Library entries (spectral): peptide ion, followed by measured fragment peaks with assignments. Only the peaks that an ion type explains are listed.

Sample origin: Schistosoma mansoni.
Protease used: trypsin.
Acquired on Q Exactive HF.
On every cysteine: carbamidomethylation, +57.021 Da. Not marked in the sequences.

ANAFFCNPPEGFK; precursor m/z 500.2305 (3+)
```text
Masse 120.081, Int. 999 <imm. F>
Masse 129.102, Int. 326 <y1-H2O>
Masse 130.086, Int. 100 <y1-NH3>
Masse 133.043, Int. 97 <imm. C(cam)>
Masse 147.112, Int. 174 <y1>
Masse 169.060, Int. 96 <b2-NH3>
Masse 186.087, Int. 230 <b2>
Masse 212.102, Int. 42 <int(NP)>
Masse 257.124, Int. 153 <b3>
Masse 308.105, Int. 37 <int(FC)>
Masse 333.155, Int. 28 <int(NAF)>
Masse 351.203, Int. 62 <y3>
Masse 577.297, Int. 359 <y5>
Masse 656.340, Int. 68 <y6-H2O>
Masse 674.349, Int. 781 <y6>
Masse 788.395, Int. 88 <y7>
```
Conf.: 0.99